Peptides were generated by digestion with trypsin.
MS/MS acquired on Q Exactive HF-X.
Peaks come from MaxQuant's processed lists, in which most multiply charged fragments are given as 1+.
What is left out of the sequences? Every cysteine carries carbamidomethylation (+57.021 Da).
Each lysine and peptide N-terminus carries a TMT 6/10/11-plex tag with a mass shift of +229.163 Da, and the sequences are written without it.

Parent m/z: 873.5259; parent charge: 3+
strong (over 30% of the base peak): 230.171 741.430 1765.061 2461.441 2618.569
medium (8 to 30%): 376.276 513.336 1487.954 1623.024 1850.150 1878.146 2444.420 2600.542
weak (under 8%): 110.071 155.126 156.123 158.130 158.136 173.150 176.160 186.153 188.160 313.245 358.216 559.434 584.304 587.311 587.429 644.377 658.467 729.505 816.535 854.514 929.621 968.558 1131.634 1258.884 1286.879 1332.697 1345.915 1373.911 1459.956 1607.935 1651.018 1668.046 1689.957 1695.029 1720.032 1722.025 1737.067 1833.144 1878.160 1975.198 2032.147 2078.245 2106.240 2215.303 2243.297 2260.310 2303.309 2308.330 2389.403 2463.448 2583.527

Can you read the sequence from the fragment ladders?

Precursor (3+) at m/z 873.5259: neutral mass 2617.556 Da.

y ions read from the C-terminal end; the starting point is water plus a proton (19.018):
y1 376.276: +357.258 = K(+229.16)
y2 513.336: +137.060 = H
y3 644.377: +131.041 = M
y4 741.430: +97.053 = P
y5 854.514: +113.084 = L/I
y6 968.558: +114.044 = N
y? 1332.697: +364.139 = a gap of unknown composition
y? 1689.957: +357.260 = K(+229.16)
y? 2032.147: +342.190 = a gap consistent with R + W
Subtracting the last y ion from MH+: 586.42 = K(+229.16) with the terminal +229.16

Take a proton (1.007) as the start and read the b series from the N-terminus:
b1 587.429: +586.422 = K(+229.16) with the terminal +229.16
b2 658.467: +71.038 = A
b3 729.505: +71.038 = A
b4 816.535: +87.030 = S
b5 929.621: +113.086 = L/I
b6 1286.879: +357.258 = K(+229.16)
b7 1373.911: +87.032 = S
b8 1487.954: +114.043 = N
b9 1651.018: +163.064 = Y
b10 1765.061: +114.043 = N
b11 1878.146: +113.085 = L/I
b12 1975.198: +97.052 = P
b13 2106.240: +131.042 = M
b14 2243.297: +137.057 = H
From: last b ion; to: whole peptide (MH+ - H2O); difference: 357.26 = K(+229.16)

The match is KAASLKSNYNLPMHK (calculated mass 2617.555 Da). These steps cannot tell L from I.

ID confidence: 99%
Fragment annotation: 2618.57 is parent; 1765.06 is b(10); 741.43 is y(4); 230.17 is whole tag; 376.28 is y(1); 1878.15 is b(11); 513.34 is y(2); 1850.15 is a(11); 1487.95 is b(8); 1623.02 is a(9); 1286.88 is b(6); 587.43 is b(1); 854.51 is y(5); 1651.02 is b(9); 1737.07 is a(10); 2106.24 is b(13); 2032.15 is y(14); 2243.30 is b(14); 110.07 is immonium H; 816.54 is b(4); 968.56 is y(6); 644.38 is y(3); 1373.91 is b(7); 1459.96 is a(8); 658.47 is b(2); 1332.70 is y(9); 729.51 is b(3); 2215.30 is a(14); 1975.20 is b(12); 929.62 is b(5); 1258.88 is a(6); 559.43 is a(1); 1689.96 is y(10); 2078.25 is a(13); 1345.92 is a(7)